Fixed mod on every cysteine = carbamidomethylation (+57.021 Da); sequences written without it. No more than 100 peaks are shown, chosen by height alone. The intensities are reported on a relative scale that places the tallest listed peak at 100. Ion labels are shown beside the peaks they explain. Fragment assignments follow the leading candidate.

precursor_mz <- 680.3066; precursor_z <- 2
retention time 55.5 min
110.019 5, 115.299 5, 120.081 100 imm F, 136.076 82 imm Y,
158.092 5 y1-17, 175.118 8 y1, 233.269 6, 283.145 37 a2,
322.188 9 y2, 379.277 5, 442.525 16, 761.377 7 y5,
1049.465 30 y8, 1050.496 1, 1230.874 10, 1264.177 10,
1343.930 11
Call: FYNSSFYEFR
Est. probability: 0.90
Chemical formula: C66H82N14O18
Matched intensity: 81%
Bond coverage: 4 of 9
Measured neutral mass: 1358.599 Da

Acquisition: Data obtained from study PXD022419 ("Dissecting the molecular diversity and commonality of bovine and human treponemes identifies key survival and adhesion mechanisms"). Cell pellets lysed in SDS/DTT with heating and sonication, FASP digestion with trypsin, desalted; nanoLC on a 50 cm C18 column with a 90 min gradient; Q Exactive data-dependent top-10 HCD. Sample details: material: cell pellet. Proteolysis was carried out with trypsin. The instrument used was Q Exactive.